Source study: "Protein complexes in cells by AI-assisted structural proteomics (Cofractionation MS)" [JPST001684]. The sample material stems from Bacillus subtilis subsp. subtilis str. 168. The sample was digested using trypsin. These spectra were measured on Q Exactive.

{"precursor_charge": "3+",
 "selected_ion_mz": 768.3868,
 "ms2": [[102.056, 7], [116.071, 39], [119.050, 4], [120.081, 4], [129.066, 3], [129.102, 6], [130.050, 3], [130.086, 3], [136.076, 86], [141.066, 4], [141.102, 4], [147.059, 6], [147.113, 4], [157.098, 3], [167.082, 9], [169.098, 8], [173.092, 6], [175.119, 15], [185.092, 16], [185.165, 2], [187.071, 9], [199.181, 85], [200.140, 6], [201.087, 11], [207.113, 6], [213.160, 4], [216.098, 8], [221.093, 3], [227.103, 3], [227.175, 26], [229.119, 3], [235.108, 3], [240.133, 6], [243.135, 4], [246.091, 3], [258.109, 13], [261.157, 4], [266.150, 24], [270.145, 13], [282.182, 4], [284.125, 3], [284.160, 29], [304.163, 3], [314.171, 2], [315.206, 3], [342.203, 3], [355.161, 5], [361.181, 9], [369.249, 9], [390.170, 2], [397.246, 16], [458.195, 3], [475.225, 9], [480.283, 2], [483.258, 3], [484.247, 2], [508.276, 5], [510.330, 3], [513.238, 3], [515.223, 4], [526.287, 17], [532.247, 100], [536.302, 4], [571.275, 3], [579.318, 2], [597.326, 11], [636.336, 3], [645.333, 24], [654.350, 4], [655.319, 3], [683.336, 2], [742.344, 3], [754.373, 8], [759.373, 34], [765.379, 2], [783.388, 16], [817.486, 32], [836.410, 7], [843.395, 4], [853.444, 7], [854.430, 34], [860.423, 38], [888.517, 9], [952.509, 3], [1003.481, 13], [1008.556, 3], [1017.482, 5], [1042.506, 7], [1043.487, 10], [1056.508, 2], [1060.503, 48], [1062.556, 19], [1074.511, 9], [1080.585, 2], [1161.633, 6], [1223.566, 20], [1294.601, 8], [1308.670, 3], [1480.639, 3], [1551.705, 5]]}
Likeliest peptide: LIPSVLEAGEAYGE[+14.0157]TNIGNGER, probable, 90%
Mods: methylation on E14 | Theoretical neutral mass: 2302.1441 Da | Explained intensity: 67% | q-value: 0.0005 | Taxon: Bacillus subtilis | Precursor neutral mass: 2302.139 Da | Order not shown by the fragments: P3-V5, L6-E7, A8-E10
Identified fragments:
102.056,immonium E
129.066,int AG
136.076,immonium Y
157.098,int PS-CO
167.082,int PS-H2O
173.092,int EA-CO
175.119,y1
185.092,int PS
185.165,int VL-CO
187.071,int GE
199.181,a2
201.087,int EA
207.113,int AY-CO
213.160,int VL
216.098,int TN
221.093,int YG
227.175,b2
235.108,int AY
243.135,int LE
258.109,int EAG
266.150,int PSV-H2O
284.160,int PSV
304.163,y2
314.171,int LEA
342.203,int VLE
361.181,y3
397.246,int IPSV
458.195,y4-NH3
475.225,y4
510.330,b5
515.223,y5-NH3
526.287,int PSVLE
532.247,y5
597.326,int PSVLEA
645.333,y6
742.344,y7-NH3
759.373,y7
843.395,y8-NH3
860.423,y8
1003.481,y9
1060.503,y10
1080.585,b11
1223.566,y11
1294.601,y12
1551.705,y15